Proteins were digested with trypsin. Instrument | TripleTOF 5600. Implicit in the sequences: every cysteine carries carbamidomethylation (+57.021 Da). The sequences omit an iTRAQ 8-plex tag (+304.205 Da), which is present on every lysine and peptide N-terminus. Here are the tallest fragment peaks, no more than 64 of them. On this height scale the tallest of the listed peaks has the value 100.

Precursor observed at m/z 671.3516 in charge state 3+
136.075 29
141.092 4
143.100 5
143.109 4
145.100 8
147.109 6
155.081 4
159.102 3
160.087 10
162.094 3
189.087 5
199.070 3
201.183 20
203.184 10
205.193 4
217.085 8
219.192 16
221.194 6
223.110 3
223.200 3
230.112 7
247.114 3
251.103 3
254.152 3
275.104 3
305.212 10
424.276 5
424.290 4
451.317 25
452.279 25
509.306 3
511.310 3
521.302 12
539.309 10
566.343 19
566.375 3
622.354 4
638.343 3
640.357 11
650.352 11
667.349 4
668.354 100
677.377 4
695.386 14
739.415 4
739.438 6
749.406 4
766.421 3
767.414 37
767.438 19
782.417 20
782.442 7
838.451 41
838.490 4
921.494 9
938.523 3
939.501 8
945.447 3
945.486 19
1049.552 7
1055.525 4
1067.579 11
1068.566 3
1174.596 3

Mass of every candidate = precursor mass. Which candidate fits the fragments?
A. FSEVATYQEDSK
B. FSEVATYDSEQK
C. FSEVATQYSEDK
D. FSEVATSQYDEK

C
Match counts for b and y ions: 9 for A, 8 for B, 13 for C and 9 for D.

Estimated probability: 0.99
Matched peaks: 136.075 is Y immonium | 230.112 is internal-TQ | 251.103 is internal-YS | 305.212 is tag ion | 424.290 is a1 | 451.317 is y1 | 452.279 is b1 | 511.310 is a2 | 521.302 is b2-H2O | 539.309 is b2 | 566.343 is y2 | 640.357 is a3 | 650.352 is b3-H2O | 668.354 is b3 | 677.377 is y3-H2O | 695.386 is y3 | 749.406 is b4-H2O | 767.414 is b4 | 782.417 is y4 | 838.451 is b5 | 921.494 is b6-H2O | 939.501 is b6 | 945.486 is y5 | 1049.552 is b7-H2O | 1055.525 is y6-H2O | 1067.579 is b7 | 1174.596 is y7